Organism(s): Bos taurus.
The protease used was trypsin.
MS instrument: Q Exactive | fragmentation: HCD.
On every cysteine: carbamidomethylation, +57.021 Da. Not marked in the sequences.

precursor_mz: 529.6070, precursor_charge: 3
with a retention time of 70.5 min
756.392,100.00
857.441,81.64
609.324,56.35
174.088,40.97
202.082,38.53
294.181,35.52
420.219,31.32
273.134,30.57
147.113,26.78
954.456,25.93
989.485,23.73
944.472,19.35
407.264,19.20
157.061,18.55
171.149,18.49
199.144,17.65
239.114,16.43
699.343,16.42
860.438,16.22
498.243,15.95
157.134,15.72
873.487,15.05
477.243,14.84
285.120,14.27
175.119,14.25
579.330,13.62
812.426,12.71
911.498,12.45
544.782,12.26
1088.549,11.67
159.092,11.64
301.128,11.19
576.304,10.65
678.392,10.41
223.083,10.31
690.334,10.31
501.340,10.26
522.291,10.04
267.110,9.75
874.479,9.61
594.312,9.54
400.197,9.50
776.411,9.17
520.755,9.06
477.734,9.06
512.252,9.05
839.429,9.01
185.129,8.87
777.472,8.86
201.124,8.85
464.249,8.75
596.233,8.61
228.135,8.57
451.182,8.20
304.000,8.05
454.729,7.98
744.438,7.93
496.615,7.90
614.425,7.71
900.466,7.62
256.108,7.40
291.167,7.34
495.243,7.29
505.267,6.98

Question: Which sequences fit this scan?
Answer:
1. NWVVVEGLNTHYR [very strong, 99%]

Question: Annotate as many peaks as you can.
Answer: 175.119 y1 | 690.334 y5 | 860.438 y7 | 989.485 y8 | 495.243 y8 2+ | 1088.549 y9 | 544.782 y9 2+ | 594.312 y10 2+ | 301.128 b2 | 400.197 b3 | 273.134 a2 | 159.092 Imm-W
Likely co-fragmented peptide: NSTFSDIFK (2+, m/z 529.76): 147.113 y1 | 202.082 b2 | 294.181 y2 | 407.264 y3 | 522.291 y4 | 609.324 y5 | 756.392 y6 | 857.441 y7 | 944.472 y8